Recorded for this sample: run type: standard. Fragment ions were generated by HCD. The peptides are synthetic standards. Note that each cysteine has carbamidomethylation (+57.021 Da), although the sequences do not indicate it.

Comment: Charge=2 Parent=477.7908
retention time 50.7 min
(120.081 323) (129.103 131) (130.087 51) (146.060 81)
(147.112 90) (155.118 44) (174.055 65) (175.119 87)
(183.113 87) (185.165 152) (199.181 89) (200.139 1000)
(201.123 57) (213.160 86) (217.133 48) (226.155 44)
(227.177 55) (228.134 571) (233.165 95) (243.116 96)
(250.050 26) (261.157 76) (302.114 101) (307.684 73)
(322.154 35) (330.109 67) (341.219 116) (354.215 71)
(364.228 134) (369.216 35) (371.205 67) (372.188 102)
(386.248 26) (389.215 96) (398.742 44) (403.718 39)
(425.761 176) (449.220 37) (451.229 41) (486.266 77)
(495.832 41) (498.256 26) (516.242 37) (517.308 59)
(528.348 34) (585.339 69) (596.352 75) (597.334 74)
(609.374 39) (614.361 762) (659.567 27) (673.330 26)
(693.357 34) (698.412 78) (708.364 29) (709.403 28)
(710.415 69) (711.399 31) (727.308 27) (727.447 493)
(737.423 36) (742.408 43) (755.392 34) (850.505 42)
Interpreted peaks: 200.139 [a2]; 614.361 [y5]; 228.134 [b2]; 727.447 [y6]; 364.228 [y6++]; 129.103 [y1-H2O]; 341.219 [b3]; 372.188 [y3-NH3]; 389.215 [y3]; 147.112 [y1]; 199.181 [int. IL-CO]; 261.157 [y2]; 597.334 [y5-NH3]; 307.684 [y5++]; 354.215 [int. PKQ]; 710.415 [y6-NH3]; 371.205 [y3-H2O]; 517.308 [y4]; 227.177 [int. IL]; 130.087 [y1-NH3]; 226.155 [int. PK]
Assignment: NILPKQNK
Estimated probability: 99%
Mods: none | Elemental formula: C42H75N13O12 | Calculated mass: 953.5658 Da | Cleavages seen: 6 of 7 | Precursor neutral mass: 953.567 Da | Order taken from the database: N1-I2